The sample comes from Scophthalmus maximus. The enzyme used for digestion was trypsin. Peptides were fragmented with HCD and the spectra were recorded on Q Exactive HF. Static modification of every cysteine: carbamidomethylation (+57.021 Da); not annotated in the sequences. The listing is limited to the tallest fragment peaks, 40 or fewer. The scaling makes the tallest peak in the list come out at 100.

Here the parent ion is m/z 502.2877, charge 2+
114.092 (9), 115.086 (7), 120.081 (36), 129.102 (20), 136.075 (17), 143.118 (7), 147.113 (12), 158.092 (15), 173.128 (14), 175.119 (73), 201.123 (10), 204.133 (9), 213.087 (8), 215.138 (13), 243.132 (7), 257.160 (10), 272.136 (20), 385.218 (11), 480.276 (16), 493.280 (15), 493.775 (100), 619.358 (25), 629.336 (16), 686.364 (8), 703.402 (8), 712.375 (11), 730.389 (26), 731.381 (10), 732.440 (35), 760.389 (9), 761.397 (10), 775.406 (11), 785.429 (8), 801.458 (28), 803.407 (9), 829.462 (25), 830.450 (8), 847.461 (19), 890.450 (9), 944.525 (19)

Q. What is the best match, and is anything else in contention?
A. RDLPFTVR
Est. probability: 99%

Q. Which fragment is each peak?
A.
m/z 120.081: Imm-F
m/z 158.092: y1-NH3
m/z 173.128: int. TV-CO
m/z 175.119: y1
m/z 201.123: int. TV
m/z 257.160: y2-NH3
m/z 272.136: b2
m/z 385.218: b3
m/z 493.280: precursor-H2O++
m/z 493.775: precursor-NH3++
m/z 619.358: y5
m/z 629.336: b5
m/z 712.375: b6-H2O
m/z 730.389: b6
m/z 732.440: y6
m/z 801.458: a7
m/z 829.462: b7
m/z 830.450: y7-NH3
m/z 847.461: y7

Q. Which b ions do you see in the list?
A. b2, b3, b5, b6 and b7.

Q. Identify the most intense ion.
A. The peak at m/z 493.775 belongs to precursor-NH3++, i.e. the whole peptide after loss of ammonia.

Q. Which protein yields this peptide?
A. Myosin-9 (LOC118288546, A0A8D3C8L3), residues 1942 to 1949; the same sequence is also encoded elsewhere (other genes: 1).